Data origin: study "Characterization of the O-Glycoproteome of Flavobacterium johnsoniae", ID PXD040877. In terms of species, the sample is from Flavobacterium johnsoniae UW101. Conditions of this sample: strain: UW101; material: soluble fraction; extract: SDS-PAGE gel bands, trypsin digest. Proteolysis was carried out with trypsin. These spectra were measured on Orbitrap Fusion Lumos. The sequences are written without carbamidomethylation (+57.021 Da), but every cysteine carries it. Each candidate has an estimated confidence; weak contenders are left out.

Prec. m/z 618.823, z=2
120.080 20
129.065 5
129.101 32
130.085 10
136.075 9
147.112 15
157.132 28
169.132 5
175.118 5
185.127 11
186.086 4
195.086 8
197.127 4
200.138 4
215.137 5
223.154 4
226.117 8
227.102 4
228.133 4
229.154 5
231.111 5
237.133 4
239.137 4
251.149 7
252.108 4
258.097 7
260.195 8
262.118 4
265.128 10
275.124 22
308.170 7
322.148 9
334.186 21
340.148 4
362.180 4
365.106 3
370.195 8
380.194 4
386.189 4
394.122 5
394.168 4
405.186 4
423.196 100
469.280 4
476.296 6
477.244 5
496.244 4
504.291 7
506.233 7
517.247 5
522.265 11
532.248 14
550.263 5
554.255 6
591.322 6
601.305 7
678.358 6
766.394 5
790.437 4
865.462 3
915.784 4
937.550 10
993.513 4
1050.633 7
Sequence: DKQVYDDILK
Posterior probability: 0.90
Elemental formula: C55H89N13O19 | Calculated monoisotopic mass: 1235.6398 Da | Intensity explained: 17% | Bond coverage: 5 of 9 | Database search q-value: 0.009 | Taxon: Flavobacterium johnsoniae | Observed mass: 1235.631 Da | Residues the ladder does not order: D1-K2, Y5-I8
Peak annotations: 129.101 [y1-18], 147.112 [y1], 130.085 [y1-17], 136.075 [imm. Y], 226.117 [b2-18], 260.195 [y2], 766.394 [y6], 993.513 [y8], 227.102 [b2-17], 865.462 [y7]